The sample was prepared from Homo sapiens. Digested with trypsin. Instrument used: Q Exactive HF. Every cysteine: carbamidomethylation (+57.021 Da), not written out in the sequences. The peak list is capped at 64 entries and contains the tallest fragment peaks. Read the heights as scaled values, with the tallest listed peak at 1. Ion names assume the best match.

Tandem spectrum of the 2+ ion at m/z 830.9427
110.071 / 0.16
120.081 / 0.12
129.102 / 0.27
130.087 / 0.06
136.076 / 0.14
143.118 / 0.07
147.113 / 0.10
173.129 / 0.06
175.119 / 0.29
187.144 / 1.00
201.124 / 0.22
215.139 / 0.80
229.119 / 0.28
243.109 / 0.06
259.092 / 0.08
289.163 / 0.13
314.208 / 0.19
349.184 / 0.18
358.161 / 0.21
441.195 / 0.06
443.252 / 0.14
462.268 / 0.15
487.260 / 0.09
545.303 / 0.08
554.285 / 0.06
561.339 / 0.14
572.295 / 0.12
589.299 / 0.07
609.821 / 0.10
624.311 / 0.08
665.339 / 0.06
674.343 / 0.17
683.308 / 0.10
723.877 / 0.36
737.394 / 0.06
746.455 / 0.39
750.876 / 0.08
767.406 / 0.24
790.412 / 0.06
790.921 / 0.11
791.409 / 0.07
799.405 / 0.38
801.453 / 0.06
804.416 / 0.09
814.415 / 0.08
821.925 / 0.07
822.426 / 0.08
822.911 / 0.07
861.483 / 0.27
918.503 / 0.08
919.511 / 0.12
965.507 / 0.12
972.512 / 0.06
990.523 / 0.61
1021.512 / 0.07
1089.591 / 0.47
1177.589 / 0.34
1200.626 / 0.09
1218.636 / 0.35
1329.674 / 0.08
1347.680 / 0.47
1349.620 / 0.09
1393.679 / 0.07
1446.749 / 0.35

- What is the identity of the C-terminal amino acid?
  Arginine (R).

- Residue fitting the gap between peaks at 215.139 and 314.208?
  The separation is 99.069, consistent with valine (V) at residue mass 99.068.

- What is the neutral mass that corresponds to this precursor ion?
  It is 1659.871 Da, since (m/z − 1.00728) × 2 gives that value.

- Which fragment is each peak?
  175.119 y(1) +R, 349.184 y(3) +SS, 462.268 y(4) +I, 561.339 y(5) +V, 746.455 y(7) +GK, 861.483 y(8) +D, 990.523 y(9) +Q[Deamidated], 1089.591 y(10) +V, 545.303 y(10)(2+), 1218.636 y(11) +E, 609.821 y(11)(2+), 1347.680 y(12) +E, 674.343 y(12)(2+), 1446.749 y(13) +V, 723.877 y(13)(2+), 215.139 b(2) +TI, 314.208 b(3) +V, 443.252 b(4) +E, 572.295 b(5) +E, 972.512 y(9)-18, 1200.626 y(11)-18, 1329.674 y(12)-18, 665.339 y(12)-18(2+), 554.285 b(5)-18, 187.144 a(2), 822.426 prec-17(2+), 173.129 int IS-28, 201.124 int IS, 229.119 int VE, 259.092 int EE, 358.161 int VEE

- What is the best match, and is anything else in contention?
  {"TIVEEVQ[Deamidated]DGKVISSR": "secure, 99%"}

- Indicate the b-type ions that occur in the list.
  b2, b3, b4 and b5.

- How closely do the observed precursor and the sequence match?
  The calculated m/z comes out at 830.9412, for an error of +1.8 ppm.

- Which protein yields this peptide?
  Keratin, type I cytoskeletal 17 (KRT17, Q04695), residues 410 to 424.